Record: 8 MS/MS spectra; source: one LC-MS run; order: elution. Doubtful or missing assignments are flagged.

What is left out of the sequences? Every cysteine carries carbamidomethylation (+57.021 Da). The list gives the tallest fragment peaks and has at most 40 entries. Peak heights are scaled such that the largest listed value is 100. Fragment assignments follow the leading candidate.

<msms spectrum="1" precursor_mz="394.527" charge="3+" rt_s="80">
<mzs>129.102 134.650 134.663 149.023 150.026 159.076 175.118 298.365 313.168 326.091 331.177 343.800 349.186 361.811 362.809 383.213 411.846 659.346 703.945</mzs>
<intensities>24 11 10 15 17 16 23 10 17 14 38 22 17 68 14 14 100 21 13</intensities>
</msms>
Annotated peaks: -
Candidate: no peptide assigned

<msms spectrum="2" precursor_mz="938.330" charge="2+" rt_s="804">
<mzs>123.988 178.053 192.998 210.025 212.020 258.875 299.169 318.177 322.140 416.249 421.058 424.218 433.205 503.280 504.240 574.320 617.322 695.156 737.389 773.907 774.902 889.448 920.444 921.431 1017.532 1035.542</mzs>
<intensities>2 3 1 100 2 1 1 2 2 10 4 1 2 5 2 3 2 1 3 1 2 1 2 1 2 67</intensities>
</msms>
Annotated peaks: -
Candidate: not identified

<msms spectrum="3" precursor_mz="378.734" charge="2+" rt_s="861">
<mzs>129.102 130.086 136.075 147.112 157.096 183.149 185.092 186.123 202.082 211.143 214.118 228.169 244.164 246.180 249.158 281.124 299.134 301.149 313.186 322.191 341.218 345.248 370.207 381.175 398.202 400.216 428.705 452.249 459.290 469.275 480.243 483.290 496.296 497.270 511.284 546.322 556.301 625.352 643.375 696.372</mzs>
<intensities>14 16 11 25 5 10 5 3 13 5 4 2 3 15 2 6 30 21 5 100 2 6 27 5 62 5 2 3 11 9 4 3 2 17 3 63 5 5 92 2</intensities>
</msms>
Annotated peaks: 129.102 is y1-H2O; 130.086 is y1-NH3; 147.112 is y1; 157.096 is internal-PS-CO; 183.149 is a2; 185.092 is internal-PS; 186.123 is internal-NV-CO; 202.082 is internal-SN; 211.143 is b2; 214.118 is internal-NV; 228.169 is y2-H2O; 246.180 is y2; 281.124 is internal-PSN-H2O; 299.134 is internal-PSN; 301.149 is internal-SNV; 313.186 is y6-H2O++; 322.191 is y6++; 345.248 is y3; 398.202 is internal-PSNV; 400.216 is internal-SNVV; 459.290 is y4; 483.290 is a5; 497.270 is internal-PSNVV; 511.284 is b5; 546.322 is y5; 643.375 is y6
Candidate: LPSNVVK
ID confidence: near certain
PTMs: none | Bonds covered: 6 of 6 | Order not shown by the fragments: none

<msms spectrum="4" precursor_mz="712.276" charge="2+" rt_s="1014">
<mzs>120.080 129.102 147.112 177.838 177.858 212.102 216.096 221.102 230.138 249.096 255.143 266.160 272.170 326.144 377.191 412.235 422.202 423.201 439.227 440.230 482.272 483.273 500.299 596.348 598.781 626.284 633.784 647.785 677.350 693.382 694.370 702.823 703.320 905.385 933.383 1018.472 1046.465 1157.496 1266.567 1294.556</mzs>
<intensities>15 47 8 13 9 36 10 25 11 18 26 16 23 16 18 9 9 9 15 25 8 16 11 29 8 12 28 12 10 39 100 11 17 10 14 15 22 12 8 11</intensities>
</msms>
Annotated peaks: -
Candidate: no reliable match

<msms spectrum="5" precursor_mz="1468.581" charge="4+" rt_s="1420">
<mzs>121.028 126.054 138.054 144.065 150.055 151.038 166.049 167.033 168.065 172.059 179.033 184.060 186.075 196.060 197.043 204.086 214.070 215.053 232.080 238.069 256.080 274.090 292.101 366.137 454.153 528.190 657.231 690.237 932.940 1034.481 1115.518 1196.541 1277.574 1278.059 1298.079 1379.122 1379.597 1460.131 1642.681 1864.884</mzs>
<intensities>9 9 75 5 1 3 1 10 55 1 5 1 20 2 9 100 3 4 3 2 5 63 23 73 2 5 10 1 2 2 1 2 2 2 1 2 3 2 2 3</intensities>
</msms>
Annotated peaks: -
Candidate: no confident match

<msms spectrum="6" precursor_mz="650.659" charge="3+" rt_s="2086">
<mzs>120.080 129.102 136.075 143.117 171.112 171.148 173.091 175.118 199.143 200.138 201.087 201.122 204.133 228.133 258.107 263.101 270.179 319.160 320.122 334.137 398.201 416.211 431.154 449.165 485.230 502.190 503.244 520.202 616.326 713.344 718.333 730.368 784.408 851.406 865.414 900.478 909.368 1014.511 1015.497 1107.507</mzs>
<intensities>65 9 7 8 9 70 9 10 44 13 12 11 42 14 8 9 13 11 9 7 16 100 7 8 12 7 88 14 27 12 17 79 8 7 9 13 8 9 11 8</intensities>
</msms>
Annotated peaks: 120.080 is imm(F); 129.102 is y1-H2O; 143.117 is internal-VA-CO; 171.112 is internal-VA; 171.148 is a2; 173.091 is internal-AE-CO; 199.143 is b2; 200.138 is internal-IN-CO; 201.087 is internal-AE; 201.122 is internal-IS; 204.133 is y2; 228.133 is internal-IN; 258.107 is internal-AEG; 263.101 is internal-FD; 270.179 is b3; 319.160 is y3; 320.122 is internal-GFD; 334.137 is internal-EGF; 398.201 is y4-H2O; 416.211 is y4; 449.165 is internal-EGFD; 485.230 is y5-H2O; 503.244 is y5; 616.326 is y6; 713.344 is y7-NH3; 718.333 is b7; 730.368 is y7; 865.414 is b8; 900.478 is y9; 1014.511 is y10; 1107.507 is b11
Candidate: VVAEGFDFANGINISPDGK
ID confidence: near certain
PTMs: none | Bonds covered: 13 of 18 | Order not shown by the fragments: E4-D7, G18-K19

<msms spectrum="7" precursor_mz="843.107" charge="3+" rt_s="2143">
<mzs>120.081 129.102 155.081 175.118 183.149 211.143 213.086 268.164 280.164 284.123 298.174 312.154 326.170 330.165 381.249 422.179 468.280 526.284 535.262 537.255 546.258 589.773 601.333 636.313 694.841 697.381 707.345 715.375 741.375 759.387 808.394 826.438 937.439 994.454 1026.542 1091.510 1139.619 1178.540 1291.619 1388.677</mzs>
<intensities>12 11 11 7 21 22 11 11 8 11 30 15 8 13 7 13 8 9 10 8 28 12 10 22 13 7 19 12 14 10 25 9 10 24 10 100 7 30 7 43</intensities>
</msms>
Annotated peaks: -
Candidate: unknown

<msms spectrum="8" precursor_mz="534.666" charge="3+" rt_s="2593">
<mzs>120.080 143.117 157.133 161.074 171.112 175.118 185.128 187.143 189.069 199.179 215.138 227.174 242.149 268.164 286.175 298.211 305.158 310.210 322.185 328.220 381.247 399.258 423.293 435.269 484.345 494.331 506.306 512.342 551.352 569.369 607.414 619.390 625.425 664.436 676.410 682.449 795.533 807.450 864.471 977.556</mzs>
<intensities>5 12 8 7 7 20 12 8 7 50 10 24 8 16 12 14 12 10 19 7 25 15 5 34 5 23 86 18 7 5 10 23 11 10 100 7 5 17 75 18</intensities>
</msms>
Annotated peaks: 120.080 is imm(F); 143.117 is internal-LG-CO; 157.133 is internal-IA-CO; 161.074 is internal-GM-CO; 171.112 is internal-LG; 175.118 is y1; 185.128 is internal-IA; 187.143 is internal-LT-CO; 189.069 is internal-GM; 199.179 is a2; 215.138 is internal-LT; 227.174 is b2; 242.149 is internal-GLA; 268.164 is internal-ALT-H2O; 286.175 is internal-ALT; 298.211 is b3; 305.158 is y2-NH3; 310.210 is internal-LTL-H2O; 322.185 is y2; 328.220 is internal-LTL; 399.258 is internal-IALT; 435.269 is y3; 484.345 is a5; 494.331 is b5-H2O; 506.306 is y4; 512.342 is b5; 607.414 is b6-H2O; 619.390 is y5; 625.425 is b6; 676.410 is y6; 795.533 is b8; 807.450 is y7; 864.471 is y8; 977.556 is y9
Candidate: LIALTLLGMGLALFR
ID confidence: near certain
PTMs: none | Bonds covered: 12 of 14 | Order not shown by the fragments: L4-T5

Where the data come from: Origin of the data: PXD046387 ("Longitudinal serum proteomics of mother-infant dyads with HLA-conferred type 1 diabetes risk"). The sample was prepared from Homo sapiens. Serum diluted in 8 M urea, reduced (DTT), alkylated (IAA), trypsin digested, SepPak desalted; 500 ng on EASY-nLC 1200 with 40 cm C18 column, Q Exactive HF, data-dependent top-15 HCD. The sample: material: serum; clinical group: HLA-conferred type 1 diabetes risk; time: time of delivery. Cleaved with trypsin. Recorded with HCD fragmentation (instrument: Q Exactive HF).